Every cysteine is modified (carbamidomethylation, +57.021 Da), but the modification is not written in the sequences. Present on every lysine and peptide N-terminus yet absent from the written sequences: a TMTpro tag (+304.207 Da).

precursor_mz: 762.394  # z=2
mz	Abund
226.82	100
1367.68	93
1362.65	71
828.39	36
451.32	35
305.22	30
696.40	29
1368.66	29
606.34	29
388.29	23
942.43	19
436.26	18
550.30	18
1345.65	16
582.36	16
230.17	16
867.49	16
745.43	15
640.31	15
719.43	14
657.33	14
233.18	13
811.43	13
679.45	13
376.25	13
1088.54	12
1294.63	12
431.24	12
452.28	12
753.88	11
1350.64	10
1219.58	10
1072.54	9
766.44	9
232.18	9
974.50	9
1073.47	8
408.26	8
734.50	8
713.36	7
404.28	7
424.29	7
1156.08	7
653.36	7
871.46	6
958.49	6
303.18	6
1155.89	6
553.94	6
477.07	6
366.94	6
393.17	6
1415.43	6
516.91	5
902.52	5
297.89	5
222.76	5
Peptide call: MNYDNMK
Assignment confidence: confident
Modified residues: only the fixed ones | Molecular formula: C53[13C]14H108N12[15N]4O19S2 | Calculated mass: 1522.7769 Da | Matched intensity: 28% | Cleavages seen: 6 of 6 | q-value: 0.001 | Protein match: Organic solvent tolerance-like N-terminal domain-containing protein (Bd0840, Q6MPL1) | Protein's organism: Bdellovibrio bacteriovorus
Ion assignments:
305.22 cleaved tag
408.26 a1
436.26 b1
451.32 y1
550.30 b2
582.36 y2
696.40 y3
713.36 b3
753.88 precursor-NH3²⁺
811.43 y4
828.39 b4
942.43 b5
974.50 y5
1073.47 b6
1088.54 y6
Probably co-isolated: FNSLTPEQQR, charge 2, m/z 762.41; its peaks: y2 303.18, y3 431.24, b3 653.36, y5 657.33, b4 766.44, b5 867.49, y7 871.46, y8 958.49, y9 1072.54

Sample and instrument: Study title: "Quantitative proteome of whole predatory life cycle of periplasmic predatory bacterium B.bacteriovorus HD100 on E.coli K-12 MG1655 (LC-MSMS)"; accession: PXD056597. Species: Bdellovibrio bacteriovorus HD100. Experimental condition: strain: HD100 and K-12 MG1655; material: cell pellet; genotype: wild type; medium: Ca/HEPES buffer. Digestion of the proteins employed trypsin. Instrument for these spectra: Orbitrap Fusion Lumos.